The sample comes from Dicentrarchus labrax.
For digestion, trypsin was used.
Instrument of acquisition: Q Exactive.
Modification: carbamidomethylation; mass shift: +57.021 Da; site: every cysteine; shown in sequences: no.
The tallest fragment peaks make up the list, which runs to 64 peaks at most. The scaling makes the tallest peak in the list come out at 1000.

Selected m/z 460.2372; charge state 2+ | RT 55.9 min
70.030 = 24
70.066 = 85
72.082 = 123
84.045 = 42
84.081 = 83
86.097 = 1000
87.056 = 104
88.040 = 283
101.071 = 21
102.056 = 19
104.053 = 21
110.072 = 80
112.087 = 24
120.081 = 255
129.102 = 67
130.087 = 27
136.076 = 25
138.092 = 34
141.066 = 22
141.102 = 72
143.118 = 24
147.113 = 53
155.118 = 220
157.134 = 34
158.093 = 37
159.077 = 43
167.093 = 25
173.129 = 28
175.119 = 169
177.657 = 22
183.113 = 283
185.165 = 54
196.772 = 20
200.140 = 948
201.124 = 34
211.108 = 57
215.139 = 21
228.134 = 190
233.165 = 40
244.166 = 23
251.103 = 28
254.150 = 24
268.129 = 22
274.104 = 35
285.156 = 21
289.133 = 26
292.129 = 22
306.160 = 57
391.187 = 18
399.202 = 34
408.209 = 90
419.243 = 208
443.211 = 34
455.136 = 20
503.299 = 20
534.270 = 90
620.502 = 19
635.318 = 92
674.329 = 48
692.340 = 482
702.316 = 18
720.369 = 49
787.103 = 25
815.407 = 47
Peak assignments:
175.119 → y1
306.160 → y2
419.243 → y3
534.270 → y4
635.318 → y5
692.340 → y6
228.134 → b2
285.156 → b3
158.093 → y1-17
289.133 → y2-17
674.329 → y6-18
211.108 → b2-17
268.129 → b3-17
87.056 → a1
200.140 → a2
141.066 → internal GT-18
159.077 → internal GT
274.104 → internal GTD
86.097 → imm. L/I
88.040 → imm. D
104.053 → imm. M
112.087 → imm. R-17
Interpretation: NLGTDLMR (prob. 99%)
Intensity explained: 64%
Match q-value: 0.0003
Protein match: Integrin beta (LOC127368572, A0A8P4KS23)
Position in protein: 179-186
Measured neutral mass: 918.460 Da
Order not shown by the fragments: N1-L2